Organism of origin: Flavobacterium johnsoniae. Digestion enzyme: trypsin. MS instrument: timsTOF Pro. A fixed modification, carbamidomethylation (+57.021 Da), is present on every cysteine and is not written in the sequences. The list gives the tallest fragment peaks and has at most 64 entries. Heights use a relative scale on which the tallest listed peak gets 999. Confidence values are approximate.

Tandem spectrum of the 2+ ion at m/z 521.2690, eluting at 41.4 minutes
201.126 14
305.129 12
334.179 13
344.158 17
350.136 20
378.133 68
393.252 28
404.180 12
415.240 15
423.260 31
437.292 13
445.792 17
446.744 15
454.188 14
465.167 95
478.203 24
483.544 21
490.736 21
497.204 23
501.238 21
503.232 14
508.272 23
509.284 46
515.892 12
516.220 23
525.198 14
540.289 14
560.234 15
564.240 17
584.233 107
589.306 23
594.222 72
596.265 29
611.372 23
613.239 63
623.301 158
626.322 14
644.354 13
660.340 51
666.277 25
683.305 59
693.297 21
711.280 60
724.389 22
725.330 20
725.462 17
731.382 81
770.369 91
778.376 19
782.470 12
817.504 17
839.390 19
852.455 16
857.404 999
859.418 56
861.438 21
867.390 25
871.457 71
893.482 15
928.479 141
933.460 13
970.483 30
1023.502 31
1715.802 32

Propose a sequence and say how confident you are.
AISFDDFVK (prob. 0.99)

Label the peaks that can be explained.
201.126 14 unknown
305.129 12 unknown
334.179 13 unknown
344.158 17 unknown
350.136 20 int SFD
378.133 68 unknown
393.252 28 y_3
404.180 12 unknown
415.240 15 unknown
423.260 31 unknown
437.292 13 unknown
445.792 17 unknown
446.744 15 unknown
454.188 14 unknown
465.167 95 unknown
478.203 24 unknown
483.544 21 unknown
490.736 21 unknown
497.204 23 unknown
501.238 21 unknown
503.232 14 unknown
508.272 23 y_4
509.284 46 unknown
515.892 12 unknown
516.220 23 unknown
525.198 14 int FDDF
540.289 14 unknown
560.234 15 unknown
564.240 17 unknown
584.233 107 unknown
589.306 23 unknown
594.222 72 unknown
596.265 29 unknown
611.372 23 unknown
613.239 63 unknown
623.301 158 y_5
626.322 14 unknown
644.354 13 unknown
660.340 51 unknown
666.277 25 unknown
683.305 59 unknown
693.297 21 unknown
711.280 60 unknown
724.389 22 unknown
725.330 20 unknown
725.462 17 unknown
731.382 81 unknown
770.369 91 y_6
778.376 19 unknown
782.470 12 unknown
817.504 17 unknown
839.390 19 y_7-H2O
852.455 16 unknown
857.404 999 y_7
859.418 56 unknown
861.438 21 unknown
867.390 25 unknown
871.457 71 unknown
893.482 15 unknown
928.479 141 unknown
933.460 13 unknown
970.483 30 y_8
1023.502 31 unknown
1715.802 32 unknown
Probably co-isolated: IGFDVSLYK, charge 2, m/z 521.28; its peaks: y_3 423.26, y_6 724.39, y_7 871.46, y_8 928.48